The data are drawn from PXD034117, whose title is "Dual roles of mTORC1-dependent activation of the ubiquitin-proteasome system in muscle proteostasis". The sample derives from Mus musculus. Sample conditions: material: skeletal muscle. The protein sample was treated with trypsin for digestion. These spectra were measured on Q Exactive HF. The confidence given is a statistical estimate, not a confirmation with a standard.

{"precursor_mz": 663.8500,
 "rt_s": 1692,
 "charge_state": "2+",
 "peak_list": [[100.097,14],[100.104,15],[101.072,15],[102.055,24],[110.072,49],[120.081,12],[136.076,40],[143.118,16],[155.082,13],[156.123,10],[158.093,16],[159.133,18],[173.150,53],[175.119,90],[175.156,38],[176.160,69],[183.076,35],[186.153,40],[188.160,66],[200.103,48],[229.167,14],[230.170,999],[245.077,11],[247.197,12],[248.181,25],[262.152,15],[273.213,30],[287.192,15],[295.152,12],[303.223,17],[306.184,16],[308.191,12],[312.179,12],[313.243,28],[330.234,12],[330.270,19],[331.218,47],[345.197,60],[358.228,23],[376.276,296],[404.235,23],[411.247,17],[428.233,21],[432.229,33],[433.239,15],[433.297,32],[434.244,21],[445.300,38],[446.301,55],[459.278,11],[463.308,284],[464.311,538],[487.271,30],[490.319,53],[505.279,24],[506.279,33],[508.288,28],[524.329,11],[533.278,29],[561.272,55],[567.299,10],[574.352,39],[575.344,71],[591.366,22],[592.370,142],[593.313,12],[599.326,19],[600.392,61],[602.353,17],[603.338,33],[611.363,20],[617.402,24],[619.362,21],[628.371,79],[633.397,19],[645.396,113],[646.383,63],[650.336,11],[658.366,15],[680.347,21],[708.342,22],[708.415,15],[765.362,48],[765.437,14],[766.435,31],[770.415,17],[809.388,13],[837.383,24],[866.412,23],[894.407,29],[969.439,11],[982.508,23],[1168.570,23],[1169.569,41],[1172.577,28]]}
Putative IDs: {"(+229.16)-DSEFEGGK(+229.16)": "very strong, 99%"}
Chemical formula: C52[13C]8H93N11[15N]2O20 | Precursor mass error: -1.1 ppm | Cleavages seen: 7 of 7 | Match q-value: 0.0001 | Measured neutral mass: 1325.685 Da | Stretches of unproven order: none
Fragment annotation: 230.17 tag ion, 376.28 y1, 345.20 b1, 561.27 b3, 490.32 y3, 432.23 b2, 433.30 y2, 766.44 y5, 533.28 a3, 894.41 b6, 837.38 b5, 102.06 immonium E, 866.41 a6, 404.24 a2, 982.51 y7, 708.34 b4, 619.36 y4, 680.35 a4, 809.39 a5, 120.08 immonium F